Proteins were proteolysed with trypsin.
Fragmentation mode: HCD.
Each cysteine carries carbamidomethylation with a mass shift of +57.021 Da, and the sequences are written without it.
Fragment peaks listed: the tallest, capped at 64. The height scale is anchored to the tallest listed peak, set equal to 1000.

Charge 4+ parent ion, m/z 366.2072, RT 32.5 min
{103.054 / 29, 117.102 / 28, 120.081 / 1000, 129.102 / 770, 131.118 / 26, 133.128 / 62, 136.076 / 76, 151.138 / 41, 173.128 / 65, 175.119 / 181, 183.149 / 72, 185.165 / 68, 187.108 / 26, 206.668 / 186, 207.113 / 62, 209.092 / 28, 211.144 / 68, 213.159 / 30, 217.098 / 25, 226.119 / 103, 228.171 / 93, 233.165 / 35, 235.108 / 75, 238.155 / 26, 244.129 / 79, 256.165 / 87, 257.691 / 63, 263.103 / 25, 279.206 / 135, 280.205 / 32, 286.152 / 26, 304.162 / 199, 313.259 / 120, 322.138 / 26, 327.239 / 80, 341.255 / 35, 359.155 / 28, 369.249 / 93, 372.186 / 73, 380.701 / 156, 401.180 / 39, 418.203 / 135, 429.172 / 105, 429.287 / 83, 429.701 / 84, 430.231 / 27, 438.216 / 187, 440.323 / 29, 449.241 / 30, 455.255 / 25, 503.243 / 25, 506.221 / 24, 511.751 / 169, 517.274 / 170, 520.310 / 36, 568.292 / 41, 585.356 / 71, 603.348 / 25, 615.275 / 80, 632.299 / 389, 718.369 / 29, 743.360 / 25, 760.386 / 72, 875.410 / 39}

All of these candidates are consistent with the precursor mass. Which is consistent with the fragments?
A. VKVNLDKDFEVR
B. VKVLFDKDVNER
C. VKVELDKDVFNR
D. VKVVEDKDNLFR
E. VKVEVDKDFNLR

Answer: B, VKVLFDKDVNER. The number of matched b and y ions is 4 for A, 13 for B, 4 for C, 4 for D and 4 for E.

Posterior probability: 99%
Ions assigned: 120.081 [imm(F)]; 175.119 [y1]; 185.165 [int. VL-CO]; 211.144 [b2-NH3]; 213.159 [int. VL]; 228.171 [b2]; 235.108 [int. FD-CO]; 244.129 [int. DK]; 263.103 [int. FD]; 286.152 [y2-H2O]; 304.162 [y2]; 327.239 [b3]; 341.255 [int. KVL]; 359.155 [int. DKD]; 372.186 [y6-NH3(2+)]; 380.701 [y6(2+)]; 401.180 [y3-NH3]; 418.203 [y3]; 429.701 [y7-NH3(2+)]; 438.216 [y7(2+)]; 440.323 [b4]; 506.221 [int. FDKD]; 511.751 [y8(2+)]; 517.274 [y4]; 568.292 [y9(2+)]; 615.275 [y5-NH3]; 632.299 [y5]; 743.360 [y6-NH3]; 760.386 [y6]